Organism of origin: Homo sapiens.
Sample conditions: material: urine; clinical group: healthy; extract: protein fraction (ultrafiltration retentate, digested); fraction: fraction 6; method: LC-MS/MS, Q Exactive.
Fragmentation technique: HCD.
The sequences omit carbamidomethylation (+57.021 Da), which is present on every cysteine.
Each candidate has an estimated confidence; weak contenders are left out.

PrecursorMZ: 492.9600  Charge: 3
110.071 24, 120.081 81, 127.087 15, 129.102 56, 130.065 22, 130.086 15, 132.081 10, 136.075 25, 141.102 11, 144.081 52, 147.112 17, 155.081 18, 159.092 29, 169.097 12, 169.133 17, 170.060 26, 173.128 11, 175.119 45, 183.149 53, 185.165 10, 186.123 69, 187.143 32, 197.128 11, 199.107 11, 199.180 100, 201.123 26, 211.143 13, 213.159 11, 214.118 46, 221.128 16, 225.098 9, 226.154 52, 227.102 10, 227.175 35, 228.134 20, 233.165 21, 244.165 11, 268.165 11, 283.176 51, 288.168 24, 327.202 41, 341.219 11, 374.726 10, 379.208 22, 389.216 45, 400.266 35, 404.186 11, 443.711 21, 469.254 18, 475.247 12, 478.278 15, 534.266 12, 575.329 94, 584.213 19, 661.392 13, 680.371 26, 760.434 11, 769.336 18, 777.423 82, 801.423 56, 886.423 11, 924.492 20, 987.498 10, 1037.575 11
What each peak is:
- y1, 147.112
- y2, 244.165
- y6, 680.371
- y7, 777.423
- y7^2, 389.216
- y8, 924.492
- y9, 1037.575
- b2, 227.175
- b3, 341.219
- y1-H2O, 129.102
- y1-NH3, 130.086
- y2-H2O, 226.154
- y3-H2O, 327.202
- a2, 199.180
- internal-PPHTT, 534.266
- imm H, 110.071
- imm F, 120.081
Candidate peptides:
1. LLNVLFPPHTTPK, 0.99
Modifications: none | Molecular formula: C71H113N17O17 | Monoisotopic mass: 1475.8500 Da | Bonds covered: 8 of 12 | From protein: Phosphatidylcholine-sterol acyltransferase (LCAT, P04180) | Species: Homo sapiens | Neutral mass: 1475.858 Da | Stretches of unproven order: P8-T11